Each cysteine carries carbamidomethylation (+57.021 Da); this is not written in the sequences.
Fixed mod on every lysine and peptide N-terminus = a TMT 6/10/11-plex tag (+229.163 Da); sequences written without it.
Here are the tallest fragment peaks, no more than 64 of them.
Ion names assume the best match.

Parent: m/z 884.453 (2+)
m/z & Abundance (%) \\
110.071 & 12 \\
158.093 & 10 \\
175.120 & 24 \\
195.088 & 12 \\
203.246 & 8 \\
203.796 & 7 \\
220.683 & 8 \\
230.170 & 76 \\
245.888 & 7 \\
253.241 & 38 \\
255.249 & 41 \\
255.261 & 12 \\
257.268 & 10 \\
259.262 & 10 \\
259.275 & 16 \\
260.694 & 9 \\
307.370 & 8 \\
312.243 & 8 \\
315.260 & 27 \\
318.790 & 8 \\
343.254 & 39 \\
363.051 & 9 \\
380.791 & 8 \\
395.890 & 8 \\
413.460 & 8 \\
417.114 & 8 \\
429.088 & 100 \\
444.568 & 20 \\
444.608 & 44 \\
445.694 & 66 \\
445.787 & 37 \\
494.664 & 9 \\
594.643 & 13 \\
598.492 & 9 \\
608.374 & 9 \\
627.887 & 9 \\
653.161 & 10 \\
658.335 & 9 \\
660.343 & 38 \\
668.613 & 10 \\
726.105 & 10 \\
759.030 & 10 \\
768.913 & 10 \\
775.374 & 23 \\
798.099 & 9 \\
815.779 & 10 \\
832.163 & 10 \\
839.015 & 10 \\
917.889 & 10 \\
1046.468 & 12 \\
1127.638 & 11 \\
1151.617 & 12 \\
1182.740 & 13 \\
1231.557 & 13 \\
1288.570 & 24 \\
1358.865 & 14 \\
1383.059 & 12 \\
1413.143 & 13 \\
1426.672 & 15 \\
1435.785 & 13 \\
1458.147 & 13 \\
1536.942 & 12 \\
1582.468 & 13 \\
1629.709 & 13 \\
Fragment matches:
110.071,Imm-H
158.093,y1-NH3
175.120,y1
230.170,intact tag
315.260,a1
343.254,b1
445.694,y8++
608.374,b4
660.343,y6
775.374,y7
1231.557,y12
1288.570,y13
Shortlist:
1. LHGAVGNDDQAQSAR 0.99
Molecular formula: C69[13C]4H119N24[15N]O26; Monoisotopic mass: 1766.8863 Da; Backbone bonds with an ion: 8 of 14; From protein: Apolipoprotein A-II (A0A3Q2DAA4); Position in protein: 91-105; Residues the ladder does not order: V5-N7, Q10-A14

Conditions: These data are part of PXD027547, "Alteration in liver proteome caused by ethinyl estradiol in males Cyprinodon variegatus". Derived from Cyprinodon variegatus. The digest was prepared with trypsin. Tandem mass spectra were obtained on LTQ Orbitrap Elite.